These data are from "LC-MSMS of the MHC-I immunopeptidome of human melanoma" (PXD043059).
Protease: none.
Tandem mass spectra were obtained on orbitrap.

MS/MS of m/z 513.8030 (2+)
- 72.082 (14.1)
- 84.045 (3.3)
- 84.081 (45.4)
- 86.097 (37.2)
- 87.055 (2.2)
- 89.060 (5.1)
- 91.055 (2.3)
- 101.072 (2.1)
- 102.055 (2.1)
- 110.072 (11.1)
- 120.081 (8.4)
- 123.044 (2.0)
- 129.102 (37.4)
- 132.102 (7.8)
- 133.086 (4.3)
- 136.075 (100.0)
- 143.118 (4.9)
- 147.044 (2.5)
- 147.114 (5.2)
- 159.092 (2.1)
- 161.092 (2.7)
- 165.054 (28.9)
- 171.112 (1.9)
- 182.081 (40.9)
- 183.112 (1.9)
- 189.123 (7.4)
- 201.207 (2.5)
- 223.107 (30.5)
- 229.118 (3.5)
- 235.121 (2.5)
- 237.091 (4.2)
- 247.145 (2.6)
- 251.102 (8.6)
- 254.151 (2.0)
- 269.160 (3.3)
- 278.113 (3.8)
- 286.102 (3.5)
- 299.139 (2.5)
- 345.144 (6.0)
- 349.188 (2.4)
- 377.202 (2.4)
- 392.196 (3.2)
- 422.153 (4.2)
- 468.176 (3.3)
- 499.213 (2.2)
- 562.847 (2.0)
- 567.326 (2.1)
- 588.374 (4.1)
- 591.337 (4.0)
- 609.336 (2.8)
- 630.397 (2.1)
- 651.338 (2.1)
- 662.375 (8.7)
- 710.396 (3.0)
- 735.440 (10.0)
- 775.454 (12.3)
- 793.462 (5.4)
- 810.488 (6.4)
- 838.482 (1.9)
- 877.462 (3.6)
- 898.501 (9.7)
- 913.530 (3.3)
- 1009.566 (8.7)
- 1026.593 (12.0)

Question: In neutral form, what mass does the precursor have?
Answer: By the relation M = (m/z − 1.00728) × 2, M is 1025.591 Da.

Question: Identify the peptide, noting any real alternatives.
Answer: KYFKGTLGL (prob. 99%)

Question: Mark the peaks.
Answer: 136.075 = imm Y | 84.081 = imm K-NH3 | 86.097 = imm L/I | 1026.593 = prec | 735.440 = y_7 | 898.501 = y_8 | 120.081 = imm F | 132.102 = y_1 | 189.123 = y_2 | 810.488 = a_7 | 588.374 = y_6 | 567.326 = b_4 | 171.112 = y_2-H2O | 838.482 = b_7